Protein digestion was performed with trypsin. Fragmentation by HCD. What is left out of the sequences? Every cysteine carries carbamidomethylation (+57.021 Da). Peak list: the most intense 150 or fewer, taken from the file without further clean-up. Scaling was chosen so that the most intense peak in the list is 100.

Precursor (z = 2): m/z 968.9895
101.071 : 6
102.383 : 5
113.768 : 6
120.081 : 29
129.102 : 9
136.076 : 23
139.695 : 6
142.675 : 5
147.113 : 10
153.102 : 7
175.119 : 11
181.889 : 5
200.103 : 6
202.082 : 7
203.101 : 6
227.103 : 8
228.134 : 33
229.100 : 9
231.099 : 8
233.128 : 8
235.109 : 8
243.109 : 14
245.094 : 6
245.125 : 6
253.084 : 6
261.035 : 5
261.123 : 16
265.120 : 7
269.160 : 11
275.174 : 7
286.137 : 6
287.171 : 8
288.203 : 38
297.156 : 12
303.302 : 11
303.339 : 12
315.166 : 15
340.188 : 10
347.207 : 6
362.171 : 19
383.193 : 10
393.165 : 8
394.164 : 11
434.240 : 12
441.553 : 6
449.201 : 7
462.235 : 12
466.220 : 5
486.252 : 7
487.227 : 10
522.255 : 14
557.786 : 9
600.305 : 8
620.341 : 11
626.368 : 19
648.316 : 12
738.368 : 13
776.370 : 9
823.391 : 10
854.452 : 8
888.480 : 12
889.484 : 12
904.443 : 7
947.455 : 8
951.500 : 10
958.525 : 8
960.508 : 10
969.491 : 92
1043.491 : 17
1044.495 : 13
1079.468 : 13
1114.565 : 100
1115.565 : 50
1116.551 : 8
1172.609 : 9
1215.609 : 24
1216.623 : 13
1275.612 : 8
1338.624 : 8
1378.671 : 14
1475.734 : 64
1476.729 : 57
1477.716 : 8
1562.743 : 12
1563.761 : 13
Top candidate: GGLFSPYTPLQQMNDIR
Match confidence: near certain
Modifications: none | Molecular formula: C86H133N23O26S | Precursor mass error: +6.8 ppm | Matched intensity: 51% | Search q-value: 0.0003 | Precursor neutral mass: 1935.964 Da | Stretches of unproven order: G1-L3, P9-L10, M13-D15
Fragment ions:
y9 1114.565
y12 1475.734
y12 13C 1476.729
y9 13C 1115.565
y2 288.203
b3 228.134
F immonium 120.081
y10 1215.609
Y immonium 136.076
PYT internal 362.171
PY internal 261.123
y11 1378.671
y10 13C 1216.623
y12++ 738.368
a5 434.240
y5 648.316
b5 462.235
y13 1562.743
y1 175.119
b8 823.391
y9++ 557.786
y6 776.370
PY-CO internal 233.128
FS internal 235.109
y7 904.443
SPYT internal 449.201
YT internal 265.120
Q immonium 101.071